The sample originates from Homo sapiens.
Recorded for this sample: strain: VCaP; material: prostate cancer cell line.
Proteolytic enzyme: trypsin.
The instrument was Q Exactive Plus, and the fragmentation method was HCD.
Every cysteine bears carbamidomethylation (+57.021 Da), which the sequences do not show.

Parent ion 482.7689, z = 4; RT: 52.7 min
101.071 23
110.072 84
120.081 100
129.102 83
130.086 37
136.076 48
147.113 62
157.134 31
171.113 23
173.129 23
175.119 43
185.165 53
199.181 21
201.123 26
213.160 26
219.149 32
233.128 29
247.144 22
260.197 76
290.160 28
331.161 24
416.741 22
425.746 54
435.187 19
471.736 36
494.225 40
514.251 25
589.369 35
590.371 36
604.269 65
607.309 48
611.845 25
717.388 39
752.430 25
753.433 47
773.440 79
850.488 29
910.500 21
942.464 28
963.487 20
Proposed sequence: SKDYIVALQHPVTTDIK
Estimated confidence: 0.99
Other possibilities: none close
Modifications: none | Formula: C87H142N22O27 | Monoisotopic mass: 1927.0415 Da | Explained intensity: 43% | Bonds covered: 8 of 16 | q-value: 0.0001 | Source protein: Bifunctional UDP-N-acetylglucosamine 2-epimerase/N-acetylmannosamine kinase (GNE, Q9Y223) | Protein positions: 211-227 | Species: Homo sapiens | Observed mass: 1927.046 Da | Residues whose order the peaks leave open: S1-D3, A7-Q9, P11-D15
Fragment annotation:
101.071 23 Imm-Q
110.072 84 Imm-H
120.081 100 unknown
129.102 83 y1-H2O+
130.086 37 y1-NH3+
136.076 48 Imm-Y
147.113 62 y1+
157.134 31 unknown
171.113 23 unknown
173.129 23 unknown
175.119 43 unknown
185.165 53 unknown
199.181 21 unknown
201.123 26 unknown
213.160 26 unknown
219.149 32 unknown
233.128 29 unknown
247.144 22 unknown
260.197 76 y2+
290.160 28 unknown
331.161 24 b3+
416.741 22 unknown
425.746 54 unknown
435.187 19 unknown
471.736 36 unknown
494.225 40 b4+
514.251 25 internal PVTTD
589.369 35 unknown
590.371 36 unknown
604.269 65 unknown
607.309 48 b5+
611.845 25 y11++
717.388 39 unknown
752.430 25 unknown
753.433 47 unknown
773.440 79 y7+
850.488 29 unknown
910.500 21 y8+
942.464 28 unknown
963.487 20 unknown